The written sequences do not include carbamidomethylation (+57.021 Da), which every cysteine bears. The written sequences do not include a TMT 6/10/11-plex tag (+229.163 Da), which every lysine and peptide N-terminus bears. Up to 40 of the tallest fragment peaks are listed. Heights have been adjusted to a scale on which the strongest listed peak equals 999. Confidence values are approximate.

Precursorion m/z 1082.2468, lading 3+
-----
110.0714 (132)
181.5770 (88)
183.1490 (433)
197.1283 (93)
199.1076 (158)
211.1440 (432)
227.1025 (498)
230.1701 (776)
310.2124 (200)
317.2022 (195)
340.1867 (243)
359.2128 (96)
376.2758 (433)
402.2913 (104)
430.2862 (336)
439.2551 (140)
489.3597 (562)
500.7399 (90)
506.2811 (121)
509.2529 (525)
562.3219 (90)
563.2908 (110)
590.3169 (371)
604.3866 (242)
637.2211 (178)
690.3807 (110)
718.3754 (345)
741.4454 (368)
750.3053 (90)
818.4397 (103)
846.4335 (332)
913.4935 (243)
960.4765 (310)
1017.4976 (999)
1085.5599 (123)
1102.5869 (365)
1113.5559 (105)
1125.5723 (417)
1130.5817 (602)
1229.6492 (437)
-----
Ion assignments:
mz,ion
110.07,imm. H
183.15,internal PI-CO
197.13,internal VP
199.11,internal EP-CO
211.14,internal PI
227.10,internal EP
230.17,cleaved tag
310.21,internal IVP
317.20,b1
340.19,internal PEI
376.28,y1
402.29,a2
430.29,b2
439.26,internal PIVE
489.36,y2
562.32,a3
563.29,y8 2+
590.32,b3
604.39,y3
637.22,internal PDGDHD
690.38,a4
718.38,b4
741.45,y4
818.44,a5
846.43,b5
913.49,y6
960.48,b6
1017.50,b7
1102.59,a8
1113.56,b8-NH3
1125.57,y8
1130.58,b8
1229.65,b9
Proposed peptides:
1) SICQQNGIVPIVEPEILPDGDHDLK | almost certain
Mods: only the fixed ones
Precursor mass error: -0.9 ppm
Cleavages seen: 15 of 24
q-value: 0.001

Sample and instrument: Sample source (organism): Mus musculus. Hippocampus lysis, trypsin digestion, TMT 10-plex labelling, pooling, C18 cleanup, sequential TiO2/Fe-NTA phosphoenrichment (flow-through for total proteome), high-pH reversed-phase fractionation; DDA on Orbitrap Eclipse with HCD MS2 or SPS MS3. The sample: strain: C57BL/6J background; material: hippocampus; time: postnatal day 20; extract: total proteome (phospho-enrichment flow-through), high-pH reversed-phase fraction; tmt mix: 5 control and 5 Ndr1/2 double knockout hippocampi; fraction: high-pH fraction 4. Digestion of the proteins employed trypsin. Spectra were recorded on Orbitrap Eclipse using HCD fragmentation.